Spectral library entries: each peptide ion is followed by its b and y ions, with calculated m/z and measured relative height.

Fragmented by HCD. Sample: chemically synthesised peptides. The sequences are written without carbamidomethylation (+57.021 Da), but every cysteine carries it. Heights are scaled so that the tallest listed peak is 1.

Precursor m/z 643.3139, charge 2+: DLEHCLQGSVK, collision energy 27
BEGIN PEAKS
464.737	1.00 [y8²⁺]
147.113	0.69 [y1]
791.408	0.69 [y7]
928.467	0.45 [y8]
529.258	0.44 [y9²⁺]
585.800	0.42 [y10²⁺]
896.393	0.34 [b7]
246.181	0.31 [y2]
229.118	0.30 [b2]
390.235	0.30 [y4]
655.250	0.29 [b5]
1040.447	0.29 [b9]
495.220	0.26 [b4]
631.377	0.25 [y6]
1139.515	0.23 [b10]
768.334	0.21 [b6]
953.415	0.19 [b8]
1057.510	0.15 [y9]
518.293	0.12 [y5]
333.213	0.11 [y3]
358.161	0.06 [b3]
448.700	0.05 [b7²⁺]
477.211	0.04 [b8²⁺]
END PEAKS

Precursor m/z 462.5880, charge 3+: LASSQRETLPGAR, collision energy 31
BEGIN PEAKS
601.318	1.00 [y11²⁺]
636.836	0.68 [y12²⁺]
400.230	0.17 [y4]
185.128	0.11 [b2]
557.802	0.11 [y10²⁺]
175.119	0.05 [y1]
200.619	0.04 [y4²⁺]
743.405	0.03 [y7]
873.442	0.03 [b8]
303.178	0.02 [y3]
END PEAKS

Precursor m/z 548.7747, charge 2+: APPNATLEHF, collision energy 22
BEGIN PEAKS
513.256	1.00 [y9²⁺]
928.452	0.83 [y8]
169.097	0.52 [b2]
464.730	0.37 [y8²⁺]
466.235	0.09 [b9²⁺]
166.086	0.08 [y1]
646.320	0.05 [y5]
831.400	0.04 [y7]
451.230	0.04 [b5]
303.145	0.03 [y2]
717.357	0.03 [y6]
266.150	0.03 [b3]
545.272	0.02 [y4]
380.193	0.02 [b4]
432.188	0.02 [y3]
794.404	0.02 [b8]
552.278	0.01 [b6]
1025.505	0.01 [y9]
665.362	0.01 [b7]
END PEAKS

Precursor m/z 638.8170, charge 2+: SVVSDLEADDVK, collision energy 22
BEGIN PEAKS
187.108	1.00 [b2]
991.458	0.78 [y9]
545.767	0.72 [y10²⁺]
1090.526	0.69 [y10]
286.176	0.39 [b3]
676.315	0.23 [y6]
904.426	0.22 [y8]
547.272	0.16 [y5]
789.399	0.15 [y7]
373.208	0.09 [b4]
488.235	0.07 [b5]
246.181	0.06 [y2]
476.235	0.06 [y4]
147.113	0.05 [y1]
601.319	0.05 [b6]
361.208	0.04 [y3]
730.362	0.03 [b7]
595.301	0.03 [y11²⁺]
1031.453	0.02 [b10]
496.233	0.01 [y9²⁺]
1130.521	0.01 [b11]
801.399	0.01 [b8]
916.426	0.01 [b9]
452.717	0.01 [y8²⁺]
END PEAKS

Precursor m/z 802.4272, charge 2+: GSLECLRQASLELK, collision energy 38
BEGIN PEAKS
147.113	1.00 [y1]
1344.658	0.97 [b12]
260.197	0.78 [y2]
1102.531	0.43 [b10]
1215.615	0.26 [b11]
816.403	0.24 [b7]
1015.499	0.17 [b9]
1217.667	0.11 [y10]
389.239	0.10 [y3]
258.145	0.10 [b3]
944.462	0.10 [b8]
1346.710	0.09 [y11]
1457.742	0.08 [b13]
387.187	0.08 [b4]
589.356	0.08 [y5]
551.769	0.06 [b10²⁺]
502.324	0.06 [y4]
508.253	0.05 [b9²⁺]
547.218	0.05 [b5]
145.061	0.04 [b2]
609.337	0.03 [y10²⁺]
673.858	0.03 [y11²⁺]
660.302	0.03 [b6]
660.393	0.03 [y6]
472.735	0.03 [b8²⁺]
730.401	0.02 [y12²⁺]
608.311	0.01 [b11²⁺]
END PEAKS

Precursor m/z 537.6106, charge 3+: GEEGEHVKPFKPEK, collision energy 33
BEGIN PEAKS
712.880	1.00 [y12²⁺]
187.071	0.63 [b2]
373.208	0.57 [y3]
373.216	0.57 [y6²⁺]
648.359	0.55 [y11²⁺]
648.372	0.55 [y5]
745.424	0.37 [y6]
555.327	0.18 [y9²⁺]
873.519	0.15 [y7]
147.113	0.13 [y1]
738.305	0.08 [b7]
501.303	0.08 [y4]
316.114	0.05 [b3]
437.263	0.05 [y7²⁺]
972.588	0.05 [y8]
639.237	0.04 [b6]
866.400	0.04 [b8]
486.797	0.04 [y8²⁺]
276.155	0.03 [y2]
END PEAKS

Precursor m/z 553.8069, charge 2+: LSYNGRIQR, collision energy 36
BEGIN PEAKS
175.119	1.00 [y1]
932.495	0.40 [b8]
497.265	0.38 [y8²⁺]
201.123	0.29 [b2]
416.262	0.23 [y3]
453.749	0.22 [y7²⁺]
691.352	0.20 [b6]
303.178	0.13 [y2]
346.180	0.12 [b6²⁺]
372.217	0.09 [y6²⁺]
315.196	0.09 [y5²⁺]
804.436	0.08 [b7]
993.522	0.05 [y8]
743.427	0.04 [y6]
END PEAKS

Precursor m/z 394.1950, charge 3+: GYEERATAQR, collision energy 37
BEGIN PEAKS
480.746	1.00 [y8²⁺]
416.225	0.62 [y7²⁺]
175.119	0.54 [y1]
546.299	0.49 [y5]
475.262	0.34 [y4]
374.215	0.29 [y3]
351.704	0.27 [y6²⁺]
303.178	0.12 [y2]
221.092	0.08 [b2]
562.278	0.03 [y9²⁺]
635.278	0.01 [b5]
706.315	0.01 [b6]
END PEAKS

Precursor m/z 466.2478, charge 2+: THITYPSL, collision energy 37
BEGIN PEAKS
239.114	1.00 [b2]
352.198	0.55 [b3]
453.246	0.32 [b4]
132.102	0.31 [y1]
616.309	0.19 [b5]
316.187	0.16 [y3]
110.071	0.13 [H immonium]
219.134	0.10 [y2]
580.298	0.03 [y5]
479.250	0.01 [y4]
800.394	0.01 [b7]
713.362	0.01 [b6]
END PEAKS